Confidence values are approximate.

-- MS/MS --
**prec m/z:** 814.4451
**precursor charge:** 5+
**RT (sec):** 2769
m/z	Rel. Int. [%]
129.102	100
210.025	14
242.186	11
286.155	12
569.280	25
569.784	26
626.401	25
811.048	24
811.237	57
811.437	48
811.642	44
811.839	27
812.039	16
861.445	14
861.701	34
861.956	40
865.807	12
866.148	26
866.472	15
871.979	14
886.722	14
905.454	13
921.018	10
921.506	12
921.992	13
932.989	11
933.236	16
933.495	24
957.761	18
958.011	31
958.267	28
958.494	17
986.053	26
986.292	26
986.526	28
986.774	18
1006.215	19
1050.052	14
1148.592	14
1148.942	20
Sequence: KLVWVPSDKSGFEPASLKEEVGEEAIVELVENGKKVK
Assignment confidence: 60%
Matched peaks: y1-18 129.102, b2 242.186, b5 626.401, precursor-17^5 811.048, y24^3 865.807, y24^3 isotope 866.148, y17^2 921.018, b17^2 921.506, b19^2 1050.052

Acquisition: The sample derives from Homo sapiens. The sample: strain: HUVEC; material: endothelial cell lysate immunoprecipitate; genotype: p130Cas 15F mutant overexpression; treatment: VEGF; time: 10 min; extract: p130Cas IP; method: nanoLC-MS/MS Q Exactive, label-free DDA. Peptides were produced with trypsin as the protease. Precursor fragmentation: HCD.